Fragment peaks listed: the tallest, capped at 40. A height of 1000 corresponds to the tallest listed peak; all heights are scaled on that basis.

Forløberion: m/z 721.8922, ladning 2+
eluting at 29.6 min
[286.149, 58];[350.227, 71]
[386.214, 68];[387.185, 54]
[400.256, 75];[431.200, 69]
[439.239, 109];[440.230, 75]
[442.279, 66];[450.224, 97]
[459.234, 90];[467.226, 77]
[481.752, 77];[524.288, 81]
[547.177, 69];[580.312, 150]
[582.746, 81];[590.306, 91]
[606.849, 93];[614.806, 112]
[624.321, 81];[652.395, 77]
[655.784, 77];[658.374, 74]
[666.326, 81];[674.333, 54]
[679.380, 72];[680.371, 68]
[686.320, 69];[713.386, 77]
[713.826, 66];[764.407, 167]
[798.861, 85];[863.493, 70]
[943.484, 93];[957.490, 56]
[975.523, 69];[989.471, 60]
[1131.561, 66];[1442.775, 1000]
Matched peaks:
- 286.149: y3-NH3+
- 467.226: b4+
- 580.312: b5+
- 606.849: y11++
- 679.380: b6+
- 713.386: p-NH3++
- 764.407: y7+
- 1442.775: p+
Best hit: ETVHIVQAYVAGR
Posterior probability: 0.90
Modified residues: none; Chemical formula: C64H103N19O19; Mass error: +1.4 ppm; Explained intensity: 41%; Species: Caulobacter vibrioides

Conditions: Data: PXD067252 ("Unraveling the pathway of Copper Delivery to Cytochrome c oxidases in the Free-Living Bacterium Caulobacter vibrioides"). In terms of species, the sample is from Caulobacter vibrioides NA1000. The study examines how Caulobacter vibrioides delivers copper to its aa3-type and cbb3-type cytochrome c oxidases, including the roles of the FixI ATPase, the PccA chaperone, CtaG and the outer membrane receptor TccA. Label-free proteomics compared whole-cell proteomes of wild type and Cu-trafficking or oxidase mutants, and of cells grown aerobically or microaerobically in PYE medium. Conditions of this sample: strain: NA1000; material: whole cells. Proteins were proteolysed with trypsin. Measured on timsTOF Pro.